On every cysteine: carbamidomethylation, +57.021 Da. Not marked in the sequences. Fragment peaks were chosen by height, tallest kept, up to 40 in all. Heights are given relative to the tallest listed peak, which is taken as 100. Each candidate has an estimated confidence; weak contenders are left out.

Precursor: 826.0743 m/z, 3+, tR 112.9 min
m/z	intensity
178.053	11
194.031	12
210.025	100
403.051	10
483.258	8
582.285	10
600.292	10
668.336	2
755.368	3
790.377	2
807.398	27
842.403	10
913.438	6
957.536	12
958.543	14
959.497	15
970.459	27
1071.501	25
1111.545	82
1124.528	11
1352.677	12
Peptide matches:
1. AQGEQPAAGNVTPAITGASSYTTQR - fairly high, 90%
Modified residues: none
Mass error: +0.8 ppm
Matched intensity: 23%
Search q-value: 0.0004
Neutral mass: 2475.201 Da
Residues whose order the peaks leave open: A1-T12, P13-I15, Y21-R25
Assignments: 668.336 [y(5)], 755.368 [y(6)], 842.403 [y(7)], 913.438 [y(8)], 970.459 [y(9)], 1071.501 [y(10)], 1124.528 [b(12)], 1352.677 [y(13)]

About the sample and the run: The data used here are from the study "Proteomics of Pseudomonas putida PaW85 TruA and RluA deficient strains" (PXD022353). Sample source (organism): Pseudomonas putida KT2440. Experimental condition: strain: PaW85 (KT2440 isogenic); material: whole cells; genotype: truA deletion; medium: M9 glucose + casamino acids; time: mid-log phase. The sample was digested using trypsin. The data come from LTQ Orbitrap XL.